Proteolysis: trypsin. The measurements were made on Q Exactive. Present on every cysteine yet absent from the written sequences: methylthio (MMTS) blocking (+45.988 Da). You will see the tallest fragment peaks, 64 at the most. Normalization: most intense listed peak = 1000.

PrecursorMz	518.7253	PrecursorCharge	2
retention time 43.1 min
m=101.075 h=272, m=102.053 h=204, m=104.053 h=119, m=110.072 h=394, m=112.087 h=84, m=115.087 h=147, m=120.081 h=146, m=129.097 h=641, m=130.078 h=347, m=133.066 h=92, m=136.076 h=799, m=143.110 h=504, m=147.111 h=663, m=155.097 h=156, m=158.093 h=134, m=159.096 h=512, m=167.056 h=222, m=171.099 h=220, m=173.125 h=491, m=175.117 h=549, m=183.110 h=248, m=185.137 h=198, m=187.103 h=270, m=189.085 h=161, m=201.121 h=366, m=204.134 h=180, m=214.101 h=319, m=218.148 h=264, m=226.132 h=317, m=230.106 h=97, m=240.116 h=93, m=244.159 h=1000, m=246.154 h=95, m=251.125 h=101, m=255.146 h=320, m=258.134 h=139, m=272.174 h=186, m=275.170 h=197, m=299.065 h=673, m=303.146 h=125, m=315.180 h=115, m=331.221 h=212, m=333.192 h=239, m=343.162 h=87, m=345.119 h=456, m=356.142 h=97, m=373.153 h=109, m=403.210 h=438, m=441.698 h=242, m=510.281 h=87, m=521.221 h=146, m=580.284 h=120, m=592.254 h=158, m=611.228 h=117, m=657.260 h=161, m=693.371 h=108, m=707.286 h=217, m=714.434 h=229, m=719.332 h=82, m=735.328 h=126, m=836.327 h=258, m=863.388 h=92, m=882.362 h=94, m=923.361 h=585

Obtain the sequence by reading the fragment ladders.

Neutral mass 1035.436 Da (precursor m/z 518.7253, 2+).

y series | from C-terminus | start H2O + H+ (19.018):
y1 147.111: +128.093 = K
y(n) 521.221: +374.110 = a stretch that the mass alone does not identify
y(n) 592.254: +71.033 = A
y(n) 707.286: +115.032 = D
y(n) 836.327: +129.041 = E
y(n) 923.361: +87.034 = S
From the last y ion up to MH+: 113.08 = L/I

So far the sequence reads LSEDA[gap 374.110]K, with masses in place of the unread parts. Mass does not tell L from I, so L stands for either.

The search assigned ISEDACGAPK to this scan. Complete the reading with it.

374.110 = C[Methylthio]GAP (calculated 374.108)
The whole peptide comes to 1035.437 Da, against 1035.436 measured.

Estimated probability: 99%
Peak annotations: 102.053 = imm. E; 147.111 = y1; 173.125 = a2; 183.110 = b2-H2O; 201.121 = b2; 521.221 = y5; 592.254 = y6; 707.286 = y7; 836.327 = y8; 923.361 = y9